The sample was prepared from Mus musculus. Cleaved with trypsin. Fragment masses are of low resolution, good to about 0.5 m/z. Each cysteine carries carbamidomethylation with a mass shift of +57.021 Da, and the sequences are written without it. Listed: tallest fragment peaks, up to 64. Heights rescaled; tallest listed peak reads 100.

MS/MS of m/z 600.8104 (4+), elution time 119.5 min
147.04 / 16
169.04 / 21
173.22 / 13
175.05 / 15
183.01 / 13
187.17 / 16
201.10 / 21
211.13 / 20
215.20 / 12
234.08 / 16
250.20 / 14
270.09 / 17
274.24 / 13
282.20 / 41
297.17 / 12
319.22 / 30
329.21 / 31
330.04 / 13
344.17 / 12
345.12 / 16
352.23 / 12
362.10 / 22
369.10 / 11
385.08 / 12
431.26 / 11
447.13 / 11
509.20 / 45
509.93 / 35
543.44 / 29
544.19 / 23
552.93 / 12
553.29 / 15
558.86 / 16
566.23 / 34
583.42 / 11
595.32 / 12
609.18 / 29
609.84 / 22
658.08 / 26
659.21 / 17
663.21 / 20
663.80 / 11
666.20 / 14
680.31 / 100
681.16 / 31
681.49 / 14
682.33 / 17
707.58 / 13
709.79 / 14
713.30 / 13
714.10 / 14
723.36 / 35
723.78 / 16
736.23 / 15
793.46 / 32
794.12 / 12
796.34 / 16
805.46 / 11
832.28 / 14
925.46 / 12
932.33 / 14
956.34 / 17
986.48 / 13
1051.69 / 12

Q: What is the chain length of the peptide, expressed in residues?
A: Length: 22 residues.

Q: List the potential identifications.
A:
  IPALSPGDHEVTINYLNGFQSK	almost certain

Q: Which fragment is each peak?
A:
y1	147.04
y2	234.08
y3	362.10
y4	509.20
y5	566.23
y6	680.31
y7	793.46
y8	956.34
b2	211.13
b3	282.20
b11^2	558.86
b12^2	609.18
y3-H2O	344.17
y3-NH3	345.12
a2	183.01
b14^2 or a8	723.36
y6 iso1	681.16

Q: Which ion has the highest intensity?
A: The peak at m/z 680.31 is the ion y6, which here means the last 6 residues (NGFQSK), charge 1+.

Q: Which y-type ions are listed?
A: y1, y2, y3, y4, y5, y6, y7 and y8.

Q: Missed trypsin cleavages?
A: Missed sites: 0.